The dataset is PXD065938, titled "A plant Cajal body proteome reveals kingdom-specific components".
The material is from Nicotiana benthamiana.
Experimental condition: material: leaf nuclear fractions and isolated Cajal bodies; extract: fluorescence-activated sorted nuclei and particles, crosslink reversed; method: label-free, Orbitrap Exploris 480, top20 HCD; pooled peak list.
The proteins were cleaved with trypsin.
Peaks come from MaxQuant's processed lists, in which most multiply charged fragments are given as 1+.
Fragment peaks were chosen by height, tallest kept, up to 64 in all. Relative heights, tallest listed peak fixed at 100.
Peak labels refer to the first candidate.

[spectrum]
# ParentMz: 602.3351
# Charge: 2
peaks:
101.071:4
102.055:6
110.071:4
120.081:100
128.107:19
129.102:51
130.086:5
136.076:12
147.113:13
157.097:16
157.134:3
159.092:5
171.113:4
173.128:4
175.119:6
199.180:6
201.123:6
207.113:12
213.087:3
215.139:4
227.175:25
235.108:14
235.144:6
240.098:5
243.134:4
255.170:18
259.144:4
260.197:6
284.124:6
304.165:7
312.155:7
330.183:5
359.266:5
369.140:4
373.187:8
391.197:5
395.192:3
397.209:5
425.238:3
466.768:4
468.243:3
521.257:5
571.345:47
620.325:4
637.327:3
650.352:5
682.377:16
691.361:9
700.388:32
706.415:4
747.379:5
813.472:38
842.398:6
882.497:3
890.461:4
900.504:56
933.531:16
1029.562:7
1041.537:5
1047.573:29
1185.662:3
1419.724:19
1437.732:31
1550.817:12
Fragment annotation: 147.113 = y1+ +K | 260.197 = y2+ +L | 359.266 = y3+ +V | 571.345 = y5+ +PD | 700.388 = y6+ +E | 813.472 = y7+ +I | 900.504 = y8+ +S | 1047.573 = y9+ +F | 157.097 = b2+ +GV | 304.165 = b3+ +F | 391.197 = b4+ +S | 130.086 = y1-NH3+ | 682.377 = y6-H2O+ | 882.497 = y8-H2O+ | 1029.562 = y9-H2O+ | 373.187 = b4-H2O+ | 129.102 = a2+ | 173.128 = SI-CO internal | 201.123 = SI internal | 207.113 = FS-CO internal | 213.087 = PD internal | 215.139 = IE-CO internal | 235.108 = FS internal | 243.134 = IE internal | 312.155 = PDV internal | 425.238 = PDVL internal | 102.055 = E immonium | 120.081 = F immonium
Top candidate: GVFSIEPDVLK
Chance of being right: 99%
Could also be: nothing close
Chemical formula: C56H90N12O17
Theoretical neutral mass: 1202.6547 Da
Precursor mass error: +0.8 ppm
Explained intensity: 65%
Backbone bonds with an ion: 8 of 10
Measured neutral mass: 1202.656 Da
Order taken from the database: G1-V2, P7-D8